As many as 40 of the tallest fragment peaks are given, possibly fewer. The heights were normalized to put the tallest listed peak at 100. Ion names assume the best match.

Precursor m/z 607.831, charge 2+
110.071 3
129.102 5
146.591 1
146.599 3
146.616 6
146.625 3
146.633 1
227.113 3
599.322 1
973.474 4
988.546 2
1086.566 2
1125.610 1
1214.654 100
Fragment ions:
y2: 227.11
y8: 973.47
y9: 1086.57
b8: 988.55
b9: 1125.61
precursor-NH3^2: 599.32
precursor: 1214.65
imm H: 110.07
Best candidate: KLYELNNLHA (0.90)
Modified residues: none
Chemical formula: C55H87N15O16
Calculated mass: 1213.6455 Da
Intensity explained: 86%
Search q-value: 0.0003
Species: Homo sapiens
Precursor neutral mass: 1213.647 Da
Stretches of unproven order: Y3-L8

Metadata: The sample material stems from Homo sapiens. Sample conditions: run type: fraction series; strain: SK-N-MC expressing HLA-A*02:01; material: cells; health: Ewing sarcoma; treatment: untreated; extract: HLA class I peptides (bb7.2 immunoprecipitation); fraction: 10. The peptides were not produced by a protease digestion step. MS/MS acquired on Orbitrap Fusion.